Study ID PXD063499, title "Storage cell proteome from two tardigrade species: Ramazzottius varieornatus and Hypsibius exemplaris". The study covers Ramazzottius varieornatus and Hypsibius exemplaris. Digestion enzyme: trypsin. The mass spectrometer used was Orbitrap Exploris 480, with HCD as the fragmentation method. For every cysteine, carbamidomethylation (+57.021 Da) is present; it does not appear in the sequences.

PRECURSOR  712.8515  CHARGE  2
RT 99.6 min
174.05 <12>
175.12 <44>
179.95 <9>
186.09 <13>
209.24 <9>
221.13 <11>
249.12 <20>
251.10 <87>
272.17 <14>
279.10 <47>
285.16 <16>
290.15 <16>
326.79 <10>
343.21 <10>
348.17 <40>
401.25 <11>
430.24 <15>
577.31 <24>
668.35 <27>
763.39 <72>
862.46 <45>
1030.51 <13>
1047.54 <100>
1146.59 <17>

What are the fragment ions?
y1 +R 175.12
y2 +P 272.17
y3 +A 343.21
y4 +S 430.24
y5 +F 577.31
y6 +W 763.39
y7 +V 862.46
y9 +GQ 1047.54
b2 +DY 279.10
y9-NH3 1030.51
a2 251.10
internal GQ 186.09
internal VGQ 285.16

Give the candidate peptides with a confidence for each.
DYVGQVWFSAPR (99%)

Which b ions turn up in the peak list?
b2.